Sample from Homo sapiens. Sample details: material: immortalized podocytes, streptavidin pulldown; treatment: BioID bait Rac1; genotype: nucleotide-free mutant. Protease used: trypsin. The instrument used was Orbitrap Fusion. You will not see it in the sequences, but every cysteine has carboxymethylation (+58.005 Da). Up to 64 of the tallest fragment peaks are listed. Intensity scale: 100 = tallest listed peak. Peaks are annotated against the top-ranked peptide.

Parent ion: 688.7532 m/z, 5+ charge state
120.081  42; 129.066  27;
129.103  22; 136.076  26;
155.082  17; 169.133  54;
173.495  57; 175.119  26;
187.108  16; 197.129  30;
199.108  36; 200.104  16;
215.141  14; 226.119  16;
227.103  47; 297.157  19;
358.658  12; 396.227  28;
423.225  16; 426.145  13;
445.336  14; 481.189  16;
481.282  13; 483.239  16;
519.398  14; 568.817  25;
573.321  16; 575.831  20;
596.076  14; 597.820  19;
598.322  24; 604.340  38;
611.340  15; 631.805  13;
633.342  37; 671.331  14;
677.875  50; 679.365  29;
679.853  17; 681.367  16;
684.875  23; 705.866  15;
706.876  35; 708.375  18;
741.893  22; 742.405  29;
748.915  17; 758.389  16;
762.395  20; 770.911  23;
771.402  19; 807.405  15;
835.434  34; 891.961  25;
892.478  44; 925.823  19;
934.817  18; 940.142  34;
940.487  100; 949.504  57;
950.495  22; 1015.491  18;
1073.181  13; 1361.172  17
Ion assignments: -
Proposed peptide: no reliable match
Precursor neutral mass: 3438.730 Da